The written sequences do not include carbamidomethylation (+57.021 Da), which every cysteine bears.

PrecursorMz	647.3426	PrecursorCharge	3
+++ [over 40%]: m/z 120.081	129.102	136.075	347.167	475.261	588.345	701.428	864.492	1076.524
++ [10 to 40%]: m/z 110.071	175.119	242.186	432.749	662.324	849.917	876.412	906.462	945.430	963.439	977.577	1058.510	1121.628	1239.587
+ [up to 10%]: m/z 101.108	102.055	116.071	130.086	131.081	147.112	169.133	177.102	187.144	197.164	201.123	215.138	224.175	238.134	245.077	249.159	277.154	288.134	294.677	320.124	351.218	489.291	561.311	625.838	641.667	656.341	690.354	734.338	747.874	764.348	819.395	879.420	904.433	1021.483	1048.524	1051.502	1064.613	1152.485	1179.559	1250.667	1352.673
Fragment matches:
101.108 a1
102.055 imm E
120.081 imm F
136.075 imm Y
175.119 y1
201.123 internal SL
224.175 b2-H2O
238.134 y4^2
242.186 b2
245.077 internal DE
249.159 internal LY-CO
277.154 internal LY
294.677 y5^2
320.124 internal GFD
347.167 y3
351.218 y6^2
432.749 y7^2
475.261 y4
489.291 y8^2
588.345 y5
625.838 y11^2
641.667 precursor-NH3^3
701.428 y6
747.874 y13^2
849.917 y15^2
864.492 y7
876.412 b8
906.462 y16^2
945.430 b9-H2O
963.439 b9
977.577 y8
1048.524 a10
1058.510 b10-H2O
1064.613 y9
1076.524 b10
1121.628 y10
1239.587 b11
1250.667 y11
1352.673 b12
Sequence: KLGFDEEGSLYILKGDR (0.99)
Modifications: none | Theoretical neutral mass: 1939.0051 Da | Precursor mass error: +0.5 ppm | Explained intensity: 74% | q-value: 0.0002 | Order not shown by the fragments: G3-F4, D5-E6, G15-D16

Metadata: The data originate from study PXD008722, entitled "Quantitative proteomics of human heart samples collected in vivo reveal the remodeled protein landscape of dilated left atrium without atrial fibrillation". The sample derives from Homo sapiens. Sample details: material: right atrium biopsy; clinical group: mitral valve regurgitation; fraction: 11. Digest: trypsin. The fragmentation method was HCD, and the measurements were made on Q Exactive.